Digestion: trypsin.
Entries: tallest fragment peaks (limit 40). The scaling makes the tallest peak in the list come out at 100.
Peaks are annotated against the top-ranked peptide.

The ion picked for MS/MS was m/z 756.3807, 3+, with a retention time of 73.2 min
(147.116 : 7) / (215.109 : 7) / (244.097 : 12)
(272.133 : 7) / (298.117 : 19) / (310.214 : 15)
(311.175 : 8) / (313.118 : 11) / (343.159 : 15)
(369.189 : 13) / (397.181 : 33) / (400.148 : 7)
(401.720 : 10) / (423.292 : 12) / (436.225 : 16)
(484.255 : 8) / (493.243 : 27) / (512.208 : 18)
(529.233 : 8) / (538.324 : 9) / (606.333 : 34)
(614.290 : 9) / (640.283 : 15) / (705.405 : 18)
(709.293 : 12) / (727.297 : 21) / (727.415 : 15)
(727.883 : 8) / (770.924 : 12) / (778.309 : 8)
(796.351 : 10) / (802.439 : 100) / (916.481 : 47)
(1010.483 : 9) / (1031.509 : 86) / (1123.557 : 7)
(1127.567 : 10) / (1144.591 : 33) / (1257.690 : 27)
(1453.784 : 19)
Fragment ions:
- 147.116: y1
- 436.225: y4
- 493.243: y5
- 606.333: y6
- 705.405: y7
- 802.439: y8
- 401.720: y8^2+
- 916.481: y9
- 1031.509: y10
- 1144.591: y11
- 1257.690: y12
- 1453.784: y14
- 727.415: y14^2+
- 770.924: y15^2+
- 298.117: b2
- 397.181: b3
- 512.208: b4
- 640.283: b5
- 727.297: b6
- 1010.483: b9
- 1123.557: b10
- 1127.567: y11-17
- 709.293: b6-18
- 796.351: b7-18
- 369.189: a3
- 244.097: internal DQ
- 310.214: internal PVL
- 311.175: internal NPV
- 343.159: internal VDQ
- 423.292: internal PVLL
- 529.233: internal WVDQ
- 538.324: internal PVLLD
Putative IDs:
1. (pyro)-QWVDQSSPVLLDNPVLGSMAK - 99%
Formula: C101H159N25O32S | Calculated mass: 2266.1304 Da | Precursor error: -4.5 ppm | Bond coverage: 16 of 20 | Precursor neutral mass: 2266.120 Da | Stretches of unproven order: Q1-W2, P8-V9, S18-A20